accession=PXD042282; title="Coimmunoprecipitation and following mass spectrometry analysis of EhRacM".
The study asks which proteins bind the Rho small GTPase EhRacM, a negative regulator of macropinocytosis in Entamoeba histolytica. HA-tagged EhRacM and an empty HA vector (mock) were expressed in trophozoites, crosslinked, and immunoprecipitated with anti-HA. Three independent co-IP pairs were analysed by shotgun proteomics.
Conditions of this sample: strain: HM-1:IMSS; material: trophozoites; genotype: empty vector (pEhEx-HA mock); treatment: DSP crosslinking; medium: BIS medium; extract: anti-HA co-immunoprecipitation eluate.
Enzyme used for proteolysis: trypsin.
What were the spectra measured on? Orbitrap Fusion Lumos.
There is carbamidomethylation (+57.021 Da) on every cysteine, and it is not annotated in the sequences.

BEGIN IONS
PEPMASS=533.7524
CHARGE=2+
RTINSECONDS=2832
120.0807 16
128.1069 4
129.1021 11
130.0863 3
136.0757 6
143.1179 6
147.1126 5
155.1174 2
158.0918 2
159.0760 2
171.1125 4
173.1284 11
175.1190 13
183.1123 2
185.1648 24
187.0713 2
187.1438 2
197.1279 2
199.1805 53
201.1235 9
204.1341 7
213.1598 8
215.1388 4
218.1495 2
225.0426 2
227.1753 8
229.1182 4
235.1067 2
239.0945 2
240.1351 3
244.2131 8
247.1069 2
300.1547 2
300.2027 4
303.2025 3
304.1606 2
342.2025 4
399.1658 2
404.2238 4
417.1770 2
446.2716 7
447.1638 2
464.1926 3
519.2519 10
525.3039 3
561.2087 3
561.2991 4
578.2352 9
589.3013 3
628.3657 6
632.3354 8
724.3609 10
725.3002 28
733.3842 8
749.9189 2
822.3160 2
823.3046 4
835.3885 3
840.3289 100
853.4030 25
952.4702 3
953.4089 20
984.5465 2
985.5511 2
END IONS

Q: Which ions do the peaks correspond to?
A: {"840.3289": "y(6)", "199.1805": "a(2)", "725.3002": "y(5)", "953.4089": "y(7)", "120.0807": "Imm-F", "175.1190": "y(1)", "578.2352": "y(4)", "201.1235": "internal ID-CO", "227.1753": "b(2)", "342.2025": "b(3)", "229.1182": "internal ID", "823.3046": "y(6)-NH3", "464.1926": "y(3)", "561.2087": "y(4)-NH3", "447.1638": "y(3)-NH3", "158.0918": "y(1)-NH3", "304.1606": "y(2)", "822.3160": "y(6)-H2O"}

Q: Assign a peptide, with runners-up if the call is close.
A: IIDFNCER, 0.99
Likely interfering peptide: LVEYDSALR, charge 2, m/z 533.28; its peaks: b(2) 213.1598, y(4) 446.2716, y(5) 561.2991, y(6) 724.3609, y(7) 853.4030, y(8) 952.4702